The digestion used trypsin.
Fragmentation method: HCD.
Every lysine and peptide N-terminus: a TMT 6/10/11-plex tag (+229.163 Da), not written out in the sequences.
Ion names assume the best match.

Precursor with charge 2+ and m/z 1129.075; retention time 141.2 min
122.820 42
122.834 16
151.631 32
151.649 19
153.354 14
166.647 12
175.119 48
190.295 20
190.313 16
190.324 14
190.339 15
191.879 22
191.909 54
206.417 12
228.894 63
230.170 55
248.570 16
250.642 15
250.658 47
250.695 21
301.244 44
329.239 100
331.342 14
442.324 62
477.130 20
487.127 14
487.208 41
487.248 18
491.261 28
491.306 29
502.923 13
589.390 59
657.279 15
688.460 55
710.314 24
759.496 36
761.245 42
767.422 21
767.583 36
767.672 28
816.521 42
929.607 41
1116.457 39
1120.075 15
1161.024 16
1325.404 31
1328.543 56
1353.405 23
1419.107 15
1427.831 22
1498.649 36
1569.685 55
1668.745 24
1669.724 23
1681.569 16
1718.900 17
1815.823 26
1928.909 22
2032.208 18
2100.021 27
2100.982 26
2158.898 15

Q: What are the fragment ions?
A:
y1: 175.119
y6: 710.314
y9: 1116.457
y11: 1328.543
y13: 1498.649
y14: 1569.685
y15: 1668.745
y16: 1815.823
y17: 1928.909
b1: 329.239
b2: 442.324
b3: 589.390
b4: 688.460
b5: 759.496
b6: 816.521
b7: 929.607
a1: 301.244
precursor-H2O++: 1120.075
tag ion: 230.170

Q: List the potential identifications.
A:
#1 VIFVAGLPDNYESEGFDR - 0.99